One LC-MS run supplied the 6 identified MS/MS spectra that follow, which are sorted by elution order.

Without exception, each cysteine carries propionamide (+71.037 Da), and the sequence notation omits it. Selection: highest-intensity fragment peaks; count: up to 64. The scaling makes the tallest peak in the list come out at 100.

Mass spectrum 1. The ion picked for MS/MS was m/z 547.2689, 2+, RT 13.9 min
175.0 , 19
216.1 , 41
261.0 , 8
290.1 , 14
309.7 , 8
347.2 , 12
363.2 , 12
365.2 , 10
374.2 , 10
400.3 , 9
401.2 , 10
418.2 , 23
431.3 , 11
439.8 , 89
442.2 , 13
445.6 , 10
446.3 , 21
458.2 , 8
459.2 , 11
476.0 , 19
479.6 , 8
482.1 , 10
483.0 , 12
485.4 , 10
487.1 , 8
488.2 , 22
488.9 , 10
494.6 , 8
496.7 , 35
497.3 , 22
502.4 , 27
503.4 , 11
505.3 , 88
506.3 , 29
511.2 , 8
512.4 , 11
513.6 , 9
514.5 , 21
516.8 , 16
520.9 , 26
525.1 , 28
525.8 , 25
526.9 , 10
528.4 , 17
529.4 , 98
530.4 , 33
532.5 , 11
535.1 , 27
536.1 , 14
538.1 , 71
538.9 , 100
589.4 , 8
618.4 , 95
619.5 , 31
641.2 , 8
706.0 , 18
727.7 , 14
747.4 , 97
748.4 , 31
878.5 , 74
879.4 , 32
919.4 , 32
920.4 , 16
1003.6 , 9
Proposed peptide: TNMELSKDR, confident
Molecular formula: C43H76N14O17S
Assigned peaks:
* 175.0 = y1
* 290.1 = y2
* 418.2 = y3
* 505.3 = y4
* 618.4 = y5
* 309.7 = y5^2
* 747.4 = y6
* 374.2 = y6^2
* 878.5 = y7
* 439.8 = y7^2
* 496.7 = y8^2
* 216.1 = b2
* 347.2 = b3
* 476.0 = b4
* 589.4 = b5
* 919.4 = b8
* 401.2 = y3-NH3
* 458.2 = b4-H2O
* 459.2 = b4-NH3
* 538.1 = parent-H2O^2
* 506.3 = y4 iso1
* 619.5 = y5 iso1
* 748.4 = y6 iso1
* 879.4 = y7 iso1
* 920.4 = b8 iso1

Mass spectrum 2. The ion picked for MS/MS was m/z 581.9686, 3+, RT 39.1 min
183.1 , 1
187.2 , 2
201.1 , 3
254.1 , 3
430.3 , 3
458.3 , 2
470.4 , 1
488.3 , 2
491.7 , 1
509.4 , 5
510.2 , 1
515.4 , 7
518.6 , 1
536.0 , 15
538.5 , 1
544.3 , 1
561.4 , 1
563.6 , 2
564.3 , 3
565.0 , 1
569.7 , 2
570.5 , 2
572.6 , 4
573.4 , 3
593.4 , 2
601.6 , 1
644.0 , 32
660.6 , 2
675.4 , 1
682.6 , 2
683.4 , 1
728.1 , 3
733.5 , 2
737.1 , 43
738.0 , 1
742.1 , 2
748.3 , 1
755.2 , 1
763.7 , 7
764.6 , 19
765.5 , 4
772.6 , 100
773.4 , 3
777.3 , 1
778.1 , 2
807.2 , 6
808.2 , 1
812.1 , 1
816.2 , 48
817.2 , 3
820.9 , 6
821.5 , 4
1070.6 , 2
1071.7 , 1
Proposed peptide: ISAWTDPGVINGEKEK, fairly confident
Molecular formula: C77H122N20O26
Assigned peaks:
* 1070.6 = y10
* 536.0 = y10^2
* 593.4 = y11^2
* 644.0 = y12^2
* 737.1 = y13^2
* 772.6 = y14^2
* 816.2 = y15^2
* 201.1 = b2
* 458.3 = b4
* 254.1 = b3-H2O
* 430.3 = a4
* 1071.7 = y10 iso1

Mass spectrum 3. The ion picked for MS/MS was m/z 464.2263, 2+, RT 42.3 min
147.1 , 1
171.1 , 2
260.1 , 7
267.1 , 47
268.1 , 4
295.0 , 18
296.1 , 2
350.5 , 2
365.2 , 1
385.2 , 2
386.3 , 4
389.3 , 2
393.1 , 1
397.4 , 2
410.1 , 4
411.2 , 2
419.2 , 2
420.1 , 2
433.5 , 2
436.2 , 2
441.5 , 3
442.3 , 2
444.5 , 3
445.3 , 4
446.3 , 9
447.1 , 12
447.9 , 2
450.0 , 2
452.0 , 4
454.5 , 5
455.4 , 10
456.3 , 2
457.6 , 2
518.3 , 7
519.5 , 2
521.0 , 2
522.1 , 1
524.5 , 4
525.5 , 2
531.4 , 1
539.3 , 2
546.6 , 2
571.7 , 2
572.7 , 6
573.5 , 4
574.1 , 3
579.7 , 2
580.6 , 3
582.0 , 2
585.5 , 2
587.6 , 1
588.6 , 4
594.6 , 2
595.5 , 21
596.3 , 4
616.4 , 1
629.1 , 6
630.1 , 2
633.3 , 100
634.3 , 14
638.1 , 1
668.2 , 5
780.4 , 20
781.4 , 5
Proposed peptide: FFDEELK, confident
Molecular formula: C44H62N8O14
Assigned peaks:
* 260.1 = y2
* 389.3 = y3
* 518.3 = y4
* 633.3 = y5
* 780.4 = y6
* 295.0 = b2
* 410.1 = b3
* 539.3 = b4
* 668.2 = b5
* 781.4 = b6
* 267.1 = a2
* 455.4 = parent-H2O^2
* 519.5 = y4 iso1
* 634.3 = y5 iso1

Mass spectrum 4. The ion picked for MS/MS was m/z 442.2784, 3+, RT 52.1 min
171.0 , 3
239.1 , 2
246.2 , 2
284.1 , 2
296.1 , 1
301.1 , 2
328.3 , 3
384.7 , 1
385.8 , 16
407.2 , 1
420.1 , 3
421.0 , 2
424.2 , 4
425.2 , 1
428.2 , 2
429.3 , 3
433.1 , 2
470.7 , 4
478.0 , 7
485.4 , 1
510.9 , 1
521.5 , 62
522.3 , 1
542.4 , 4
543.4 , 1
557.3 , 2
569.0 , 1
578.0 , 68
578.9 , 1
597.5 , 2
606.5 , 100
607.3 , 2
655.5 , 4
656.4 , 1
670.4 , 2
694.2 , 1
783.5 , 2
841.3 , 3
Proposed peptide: LGISDAILLKPGK, confident
Molecular formula: C61H109N15O17
Assigned peaks:
* 301.1 = y3
* 429.3 = y4
* 542.4 = y5
* 655.5 = y6
* 328.3 = y6^2
* 420.1 = y8^2
* 478.0 = y9^2
* 521.5 = y10^2
* 578.0 = y11^2
* 385.8 = y11^3
* 606.5 = y12^2
* 171.0 = b2
* 670.4 = b7
* 597.5 = y12-H2O^2
* 543.4 = y5 iso1
* 656.4 = y6 iso1

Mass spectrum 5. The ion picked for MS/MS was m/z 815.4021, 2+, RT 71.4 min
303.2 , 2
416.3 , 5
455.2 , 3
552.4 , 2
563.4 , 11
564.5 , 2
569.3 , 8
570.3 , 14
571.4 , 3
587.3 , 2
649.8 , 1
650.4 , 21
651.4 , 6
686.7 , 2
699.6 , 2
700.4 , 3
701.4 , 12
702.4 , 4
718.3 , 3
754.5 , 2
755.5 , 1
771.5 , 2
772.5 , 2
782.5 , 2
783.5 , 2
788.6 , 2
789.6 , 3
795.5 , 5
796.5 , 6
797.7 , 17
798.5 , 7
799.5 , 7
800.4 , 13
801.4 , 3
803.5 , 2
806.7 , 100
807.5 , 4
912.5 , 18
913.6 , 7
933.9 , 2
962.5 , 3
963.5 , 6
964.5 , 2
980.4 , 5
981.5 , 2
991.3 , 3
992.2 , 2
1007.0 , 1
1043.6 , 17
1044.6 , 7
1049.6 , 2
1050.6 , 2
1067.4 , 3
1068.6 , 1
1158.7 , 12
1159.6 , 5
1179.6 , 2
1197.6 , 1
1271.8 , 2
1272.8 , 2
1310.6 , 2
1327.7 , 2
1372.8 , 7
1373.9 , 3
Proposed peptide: QETLDMVYSFIQR, confident
Molecular formula: C72H112N18O23S
Assigned peaks:
* 303.2 = y2
* 416.3 = y3
* 563.4 = y4
* 650.4 = y5
* 912.5 = y7
* 1043.6 = y8
* 1158.7 = y9
* 1271.8 = y10
* 1372.8 = y11
* 587.3 = b5
* 718.3 = b6
* 980.4 = b8
* 1067.4 = b9
* 1327.7 = b11
* 795.5 = y6-H2O
* 796.5 = y6-NH3
* 455.2 = b4-NH3
* 569.3 = b5-H2O
* 570.3 = b5-NH3
* 700.4 = b6-H2O
* 701.4 = b6-NH3
* 799.5 = b7-H2O
* 800.4 = b7-NH3
* 962.5 = b8-H2O
* 963.5 = b8-NH3
* 1310.6 = b11-NH3
* 806.7 = parent-H2O^2
* 564.5 = y4 iso1
* 571.4 = b5-NH3 iso1
* 651.4 = y5 iso1
* 702.4 = b6-NH3 iso1
* 801.4 = b7-NH3 iso1
* 913.6 = y7 iso1
* 964.5 = b8-NH3 iso1
* 981.5 = b8 iso1
* 1044.6 = y8 iso1
* 1068.6 = b9 iso1
* 1159.6 = y9 iso1
* 1272.8 = y10 iso1
* 1373.9 = y11 iso1

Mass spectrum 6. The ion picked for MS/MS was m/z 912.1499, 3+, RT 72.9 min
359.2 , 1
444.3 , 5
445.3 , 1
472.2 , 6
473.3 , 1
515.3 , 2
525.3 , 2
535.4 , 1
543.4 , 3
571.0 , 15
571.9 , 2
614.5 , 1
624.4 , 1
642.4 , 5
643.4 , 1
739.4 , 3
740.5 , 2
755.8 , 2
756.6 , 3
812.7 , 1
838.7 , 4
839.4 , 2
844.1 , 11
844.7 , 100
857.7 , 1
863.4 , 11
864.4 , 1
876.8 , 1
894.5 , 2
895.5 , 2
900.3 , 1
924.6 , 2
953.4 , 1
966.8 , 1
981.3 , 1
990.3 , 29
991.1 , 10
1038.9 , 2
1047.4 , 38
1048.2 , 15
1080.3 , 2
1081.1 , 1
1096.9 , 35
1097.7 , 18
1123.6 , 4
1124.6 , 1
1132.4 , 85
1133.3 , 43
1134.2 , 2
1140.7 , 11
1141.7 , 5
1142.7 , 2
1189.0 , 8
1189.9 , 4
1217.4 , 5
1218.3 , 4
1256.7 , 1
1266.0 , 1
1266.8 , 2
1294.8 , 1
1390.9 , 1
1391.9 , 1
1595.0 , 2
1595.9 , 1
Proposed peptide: FGPGIAVNPEELAALDPAGVREELAAK, fairly confident
Molecular formula: C122H196N32O39
Assigned peaks:
* 1140.7 = y11
* 571.0 = y11^2
* 990.3 = y19^2
* 1047.4 = y20^2
* 1096.9 = y21^2
* 1132.4 = y22^2
* 1189.0 = y23^2
* 1217.4 = y24^2
* 844.1 = y25^3
* 863.4 = y26^3
* 472.2 = b5
* 543.4 = b6
* 756.6 = b8
* 739.4 = b8-NH3
* 444.3 = a5
* 515.3 = a6
* 473.3 = b5 iso1
* 740.5 = b8-NH3 iso1
* 1141.7 = y11 iso1

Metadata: Sample conditions: run type: fraction series; organism: Methanosaeta and Candidatus Velamenicoccus archaeovorus (enrichment culture); material: cells; medium: methanogenic medium with limonene as carbon source; extract: 10 000 S pellet (10kS cells); fraction: gel slice 02. Protein digestion was performed with trypsin. Run on LTQ Orbitrap Velos, fragmented with CID. Fragments were measured at unit resolution, so match them within 0.5 m/z.